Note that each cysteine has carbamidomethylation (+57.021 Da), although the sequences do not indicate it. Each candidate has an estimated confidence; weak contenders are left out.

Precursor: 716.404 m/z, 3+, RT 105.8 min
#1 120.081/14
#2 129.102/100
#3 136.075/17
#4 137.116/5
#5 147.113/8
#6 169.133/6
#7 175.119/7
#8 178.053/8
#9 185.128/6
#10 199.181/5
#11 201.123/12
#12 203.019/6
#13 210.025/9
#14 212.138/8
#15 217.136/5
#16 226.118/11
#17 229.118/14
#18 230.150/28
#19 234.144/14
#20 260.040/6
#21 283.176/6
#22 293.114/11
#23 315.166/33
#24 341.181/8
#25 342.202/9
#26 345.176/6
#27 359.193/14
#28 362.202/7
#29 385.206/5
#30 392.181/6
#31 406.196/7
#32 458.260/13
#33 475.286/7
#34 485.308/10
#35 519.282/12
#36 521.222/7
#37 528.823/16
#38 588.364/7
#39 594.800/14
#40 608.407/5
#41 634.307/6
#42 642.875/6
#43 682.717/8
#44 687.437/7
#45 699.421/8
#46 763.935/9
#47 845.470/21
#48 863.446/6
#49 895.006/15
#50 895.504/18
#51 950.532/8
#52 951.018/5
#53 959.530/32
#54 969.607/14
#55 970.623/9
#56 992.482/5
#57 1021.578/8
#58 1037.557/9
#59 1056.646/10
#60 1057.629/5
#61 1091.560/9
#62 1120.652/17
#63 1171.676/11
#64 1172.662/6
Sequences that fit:
#1 TKEVYELLDSPGKVLLQSK 0.99
PTMs: none
Matched intensity: 72%
Fragment assignments:
- y1-H2O, 129.102
- immonium Y, 136.075
- y1, 147.113
- int(EV-CO), 201.123
- b2-H2O, 212.138
- int(EV), 229.118
- b2, 230.150
- y2, 234.144
- int(PGK), 283.176
- int(YE), 293.114
- b3-H2O, 341.181
- int(LLD), 342.202
- y3-NH3, 345.176
- b3, 359.193
- y3, 362.202
- int(EVY), 392.181
- int(YEL), 406.196
- b4, 458.260
- y4, 475.286
- y9++, 485.308
- int(YELL), 519.282
- int(EVYE), 521.222
- y10++, 528.823
- y5, 588.364
- y12++, 642.875
- y18+++, 682.717
- y6, 687.437
- y13++, 699.421
- y14++, 763.935
- y15++, 845.470
- b7, 863.446
- y16++, 895.006
- y16++ M+1, 895.504
- y17-H2O++, 950.532
- y17-NH3++, 951.018
- y17++, 959.530
- y9, 969.607
- y10, 1056.646
- b9, 1091.560
- y11, 1171.676

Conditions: The material is from Homo sapiens. A method paper presenting a Bayesian model for differential expression in labelling-based quantitative proteomics, which analyses peptide-level ratios. These runs belong to a benchmark in which the UPS1 standard protein mixture was spiked in at different amounts, so the differential expression states are known. Sample details: material: UPS1 protein standard spike-in; dose: 600 fmol UPS1; method: Q Exactive shotgun LC-MS/MS. The proteins underwent trypsin digestion. The fragmentation method was HCD.